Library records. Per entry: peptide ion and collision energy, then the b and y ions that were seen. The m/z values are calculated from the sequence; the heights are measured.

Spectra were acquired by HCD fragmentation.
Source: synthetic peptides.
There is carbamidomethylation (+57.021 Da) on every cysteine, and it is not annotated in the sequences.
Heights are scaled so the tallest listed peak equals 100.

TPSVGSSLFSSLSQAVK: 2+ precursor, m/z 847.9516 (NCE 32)
147.113/12 (y1)
199.108/42 (b2)
246.181/8 (y2)
286.140/26 (b3)
317.218/14 (y3)
385.208/12 (b4)
442.230/4 (b5)
445.277/8 (y4)
529.262/5 (b6)
532.309/18 (y5)
616.294/4 (b7)
645.393/9 (y6)
729.378/4 (b8)
732.425/15 (y7)
797.428/31 (y16++)
819.457/35 (y8)
966.525/49 (y9)
1079.609/20 (y10)
1166.642/26 (y11)
1253.674/26 (y12)
1310.695/100 (y13)
1409.763/15 (y14)
1496.796/29 (y15)

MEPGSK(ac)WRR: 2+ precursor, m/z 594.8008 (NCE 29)
175.119/7 (y1)
261.090/7 (b2)
416.233/7 (y6++)
464.759/100 (y7++)
529.281/4 (y8++)
774.437/4 (y5)
928.511/6 (y7)
1014.483/4 (b8)

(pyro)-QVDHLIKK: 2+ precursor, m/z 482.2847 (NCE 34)
147.113/78 (y1)
211.108/5 (b2)
275.208/38 (y2)
319.721/36 (y5++)
326.135/1 (b3)
377.235/9 (y6++)
388.292/14 (y3)
463.194/100 (b4)
501.376/14 (y4)
576.278/72 (b5)
638.435/3 (y5)
689.362/27 (b6)
753.462/2 (y6)
817.457/6 (b7)

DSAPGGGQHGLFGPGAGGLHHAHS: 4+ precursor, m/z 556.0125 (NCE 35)
106.050/54 (y1)
203.066/90 (b2)
243.109/79 (y2)
274.103/10 (b3)
294.635/26 (y5++)
314.146/28 (y3)
347.506/10 (y11+++)
351.178/8 (y6++)
379.688/15 (y7++)
408.199/28 (y8++)
443.718/21 (y9++)
451.205/46 (y4)
472.228/15 (y10++)
517.924/8 (y16+++)
520.755/95 (y11++)
549.265/69 (y12++)
588.264/33 (y5)
591.270/21 (b13++)
598.624/13 (y19+++)
617.631/69 (y20+++)
622.800/38 (y13++)
649.982/100 (y21+++)
673.661/8 (y22+++)
679.342/8 (y14++)
701.348/15 (y6)
707.852/15 (y15++)
758.369/13 (y7)
776.382/15 (y16++)
815.391/38 (y8)
817.390/5 (b19++)
886.428/10 (y9)
925.943/10 (y20++)
943.449/21 (y10)
1040.502/10 (y11)
1097.524/10 (y12)

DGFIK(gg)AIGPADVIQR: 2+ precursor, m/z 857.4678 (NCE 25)
175.119/4 (y1)
303.178/5 (y2)
320.124/20 (b3)
416.262/3 (y3)
433.208/7 (b4)
515.330/5 (y4)
630.357/2 (y5)
641.367/24 (y11++)
675.346/20 (b5)
697.909/14 (y12++)
746.383/18 (b6)
771.444/4 (y13++)
798.447/32 (y7)
799.954/4 (y14++)
855.468/100 (y8)
859.467/40 (b7)
916.489/13 (b8)
968.552/42 (y9)
1039.589/50 (y10)
1084.579/1 (b10)
1199.605/1 (b11)
1281.727/16 (y11)
1298.674/2 (b12)
1394.811/1 (y12)
1411.758/2 (b13)
1539.817/2 (b14)

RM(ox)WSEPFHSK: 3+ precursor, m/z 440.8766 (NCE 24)
147.113/8 (y1)
234.145/5 (y2)
245.615/3 (b3++)
289.131/8 (b4++)
304.144/8 (b2)
308.166/66 (y5++)
353.652/2 (b5++)
371.204/11 (y3)
402.179/1 (b6++)
490.223/22 (b3)
518.272/11 (y4)
544.243/2 (b8++)
577.255/34 (b4)
587.759/1 (b9++)
615.325/100 (y5)
706.298/35 (b5)
744.367/6 (y6)
831.400/3 (y7)
950.419/3 (b7)